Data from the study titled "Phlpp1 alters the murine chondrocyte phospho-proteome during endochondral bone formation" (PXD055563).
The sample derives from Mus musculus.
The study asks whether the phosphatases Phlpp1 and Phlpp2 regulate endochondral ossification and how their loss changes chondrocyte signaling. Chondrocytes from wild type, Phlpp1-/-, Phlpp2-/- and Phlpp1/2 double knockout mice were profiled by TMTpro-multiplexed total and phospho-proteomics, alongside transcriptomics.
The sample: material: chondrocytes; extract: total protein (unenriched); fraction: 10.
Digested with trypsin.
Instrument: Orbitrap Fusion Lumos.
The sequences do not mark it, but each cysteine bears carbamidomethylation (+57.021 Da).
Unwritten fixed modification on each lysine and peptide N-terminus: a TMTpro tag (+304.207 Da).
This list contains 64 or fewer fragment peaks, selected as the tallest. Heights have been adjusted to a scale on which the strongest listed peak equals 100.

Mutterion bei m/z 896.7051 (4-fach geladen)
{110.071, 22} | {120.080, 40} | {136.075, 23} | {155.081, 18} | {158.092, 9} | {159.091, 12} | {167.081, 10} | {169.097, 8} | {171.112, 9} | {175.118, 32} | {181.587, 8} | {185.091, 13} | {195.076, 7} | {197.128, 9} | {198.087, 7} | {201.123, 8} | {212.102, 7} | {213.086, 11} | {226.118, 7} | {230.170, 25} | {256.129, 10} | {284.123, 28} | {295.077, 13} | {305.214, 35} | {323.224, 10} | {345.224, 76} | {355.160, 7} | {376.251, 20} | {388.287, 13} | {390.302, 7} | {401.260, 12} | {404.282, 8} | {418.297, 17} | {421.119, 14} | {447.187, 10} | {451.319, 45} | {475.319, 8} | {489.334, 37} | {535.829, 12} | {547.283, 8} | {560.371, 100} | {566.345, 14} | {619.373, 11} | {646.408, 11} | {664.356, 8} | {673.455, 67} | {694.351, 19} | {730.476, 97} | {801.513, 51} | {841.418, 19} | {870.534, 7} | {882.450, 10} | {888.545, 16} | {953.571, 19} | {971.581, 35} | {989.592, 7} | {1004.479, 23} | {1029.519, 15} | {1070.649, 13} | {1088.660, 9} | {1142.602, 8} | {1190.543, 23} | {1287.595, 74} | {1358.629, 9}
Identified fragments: 120.080 = immonium F; 136.075 = immonium Y; 155.081 = internal-PG; 158.092 = y1-NH3; 169.097 = internal-AP; 171.112 = internal-LG; 175.118 = y1; 201.123 = internal-TV; 226.118 = internal-APG; 284.123 = internal-PGE; 295.077 = internal-M[Oxidation]M[Oxidation]; 305.214 = whole tag; 345.224 = y3; 355.160 = internal-EAPG; 376.251 = b1; 447.187 = internal-PGEY; 489.334 = b2; 547.283 = y5; 560.371 = b3; 673.455 = b4; 694.351 = y6; 730.476 = b5; 801.513 = b6; 841.418 = y7; 870.534 = b7-H2O; 888.545 = b7; 971.581 = b8-H2O; 989.592 = b8; 1004.479 = y8; 1029.519 = y19(2+); 1070.649 = b9-H2O; 1088.660 = b9; 1190.543 = y10; 1287.595 = y11; 1358.629 = y12
Possible sequences:
  ALALGASTVM[Oxidation]M[Oxidation]GSLLAATTEAPGEYFFSDGIR - very high
Precursor error: +0.1 ppm | Cleavages seen: 19 of 31 | Measured neutral mass: 3582.791 Da